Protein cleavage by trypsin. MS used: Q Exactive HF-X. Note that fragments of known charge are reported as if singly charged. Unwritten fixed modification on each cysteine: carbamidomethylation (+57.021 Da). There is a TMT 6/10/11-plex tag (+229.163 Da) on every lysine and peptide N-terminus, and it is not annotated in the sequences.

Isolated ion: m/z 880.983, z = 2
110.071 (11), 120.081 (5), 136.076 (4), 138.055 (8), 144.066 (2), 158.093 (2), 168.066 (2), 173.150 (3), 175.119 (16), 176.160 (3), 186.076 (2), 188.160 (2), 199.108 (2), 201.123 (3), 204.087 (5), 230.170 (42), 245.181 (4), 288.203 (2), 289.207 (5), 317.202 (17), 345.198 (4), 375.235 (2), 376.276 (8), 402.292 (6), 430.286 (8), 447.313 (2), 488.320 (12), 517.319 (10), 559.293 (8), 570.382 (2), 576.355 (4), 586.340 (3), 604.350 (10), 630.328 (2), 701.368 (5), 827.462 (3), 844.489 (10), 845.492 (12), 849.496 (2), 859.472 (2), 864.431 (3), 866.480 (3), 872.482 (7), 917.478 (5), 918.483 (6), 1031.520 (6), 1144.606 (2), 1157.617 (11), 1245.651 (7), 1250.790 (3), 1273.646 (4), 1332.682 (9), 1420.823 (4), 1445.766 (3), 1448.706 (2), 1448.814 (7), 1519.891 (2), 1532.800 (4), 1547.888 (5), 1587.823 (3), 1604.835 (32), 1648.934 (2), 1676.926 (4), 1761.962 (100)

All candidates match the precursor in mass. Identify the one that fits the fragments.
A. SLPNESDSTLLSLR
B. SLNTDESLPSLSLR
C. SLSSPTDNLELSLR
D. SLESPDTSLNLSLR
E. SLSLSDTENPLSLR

It's C: SLSSPTDNLELSLR.

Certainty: 99%
Annotated peaks:
* 158.093 = y1-NH3
* 175.119 = y1
* 230.170 = whole tag
* 288.203 = y2
* 289.207 = a1
* 317.202 = b1
* 375.235 = y3
* 402.292 = a2
* 430.286 = b2
* 488.320 = y4
* 517.319 = b3
* 576.355 = a4
* 586.340 = b4-H2O
* 604.350 = b4
* 827.462 = y7-NH3
* 844.489 = y7
* 917.478 = b7
* 1031.520 = b8
* 1144.606 = b9
* 1157.617 = y10
* 1245.651 = a10
* 1273.646 = b10